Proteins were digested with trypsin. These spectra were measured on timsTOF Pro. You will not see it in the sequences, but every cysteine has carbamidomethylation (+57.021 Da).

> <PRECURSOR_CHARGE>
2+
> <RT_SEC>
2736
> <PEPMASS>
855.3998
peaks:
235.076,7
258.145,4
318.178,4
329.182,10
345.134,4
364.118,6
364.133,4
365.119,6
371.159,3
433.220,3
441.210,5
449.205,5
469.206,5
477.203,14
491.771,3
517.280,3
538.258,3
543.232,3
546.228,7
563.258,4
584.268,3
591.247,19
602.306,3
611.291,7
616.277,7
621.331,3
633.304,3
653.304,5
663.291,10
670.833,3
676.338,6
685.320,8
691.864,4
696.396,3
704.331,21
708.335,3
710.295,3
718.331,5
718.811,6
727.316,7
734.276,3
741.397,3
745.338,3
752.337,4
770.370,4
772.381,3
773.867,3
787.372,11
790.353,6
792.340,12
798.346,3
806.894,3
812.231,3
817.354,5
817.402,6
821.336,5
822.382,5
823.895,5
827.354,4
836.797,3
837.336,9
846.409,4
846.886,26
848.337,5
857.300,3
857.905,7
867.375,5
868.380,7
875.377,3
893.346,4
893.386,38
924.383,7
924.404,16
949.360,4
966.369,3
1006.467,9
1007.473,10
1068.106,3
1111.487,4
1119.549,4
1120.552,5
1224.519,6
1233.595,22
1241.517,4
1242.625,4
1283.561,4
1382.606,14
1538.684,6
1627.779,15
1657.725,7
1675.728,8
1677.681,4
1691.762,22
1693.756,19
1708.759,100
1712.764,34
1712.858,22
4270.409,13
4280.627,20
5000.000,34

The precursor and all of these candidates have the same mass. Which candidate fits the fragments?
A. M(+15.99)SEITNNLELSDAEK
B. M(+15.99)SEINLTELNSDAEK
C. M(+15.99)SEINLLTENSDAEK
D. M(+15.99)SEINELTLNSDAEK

C, i.e. M(+15.99)SEINLLTENSDAEK.

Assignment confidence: 0.99
Identified fragments: 893.386 y8, 846.886 precursor-17^2, 1233.595 y11, 704.331 b6, 591.247 b5, 477.203 b4, 792.340 y7, 1007.473 y9 isotope, 663.291 y6, 329.182 y3-18, 1006.467 y9, 235.076 b2, 817.402 b7, 364.118 b3, 676.338 a6, 449.205 a4, 1120.552 y10 isotope, 1119.549 y10, 258.145 y2-18, 875.377 y8-18
Further peaks fit a co-eluting peptide: SGIATGNWGCGAFNGNK, charge 2, m/z 855.89; its peaks: 318.178 y3, 787.372 b8, 867.375 y8, 924.404 y9, 1224.519 y11